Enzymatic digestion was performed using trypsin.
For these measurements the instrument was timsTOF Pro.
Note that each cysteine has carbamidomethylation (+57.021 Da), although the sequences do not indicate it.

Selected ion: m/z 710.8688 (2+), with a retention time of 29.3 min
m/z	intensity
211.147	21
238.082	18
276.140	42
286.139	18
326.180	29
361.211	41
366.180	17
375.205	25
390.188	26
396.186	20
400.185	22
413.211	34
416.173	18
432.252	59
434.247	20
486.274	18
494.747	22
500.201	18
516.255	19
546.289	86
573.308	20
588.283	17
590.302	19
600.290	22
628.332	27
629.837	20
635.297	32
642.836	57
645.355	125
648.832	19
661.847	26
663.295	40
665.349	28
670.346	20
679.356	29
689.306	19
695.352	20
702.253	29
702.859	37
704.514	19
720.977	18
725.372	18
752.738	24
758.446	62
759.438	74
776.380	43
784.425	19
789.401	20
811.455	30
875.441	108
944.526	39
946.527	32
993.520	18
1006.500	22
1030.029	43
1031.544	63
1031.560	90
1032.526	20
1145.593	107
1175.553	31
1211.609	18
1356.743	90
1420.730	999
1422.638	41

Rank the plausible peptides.
M(ox)KNSWLVNADVK 0.99

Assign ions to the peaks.
y3 +DVK	361.211
y4 +A	432.252
y5 +N	546.289
y6 +V	645.355
y7 +L	758.446
y8 +W	944.526
y9 +S	1031.560
y10 +N	1145.593
y10 2+	573.308
b2 +M(ox)K	276.140
b3 +N	390.188
b5 +SW	663.295
b6 +L	776.380
b7 +V	875.441
b10 +NAD	1175.553
b10 2+	588.283
y6-NH3	628.332
b7-CH4SO	811.455
a5	635.297
precursor	1420.730
internal VNAD	400.185
internal SWLV	486.274

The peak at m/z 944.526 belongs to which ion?
It is y8 at m/z 944.526: the last 8 residues (WLVNADVK), charge 1+.

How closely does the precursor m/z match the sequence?
The calculated m/z comes out at 710.8663, for an error of +3.5 ppm.

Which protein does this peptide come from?
OmpW family outer membrane cation channel (ompW, A0A0H3C811), residues 169 to 180.

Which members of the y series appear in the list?
y3, y4, y5, y6, y7, y8, y9 and y10.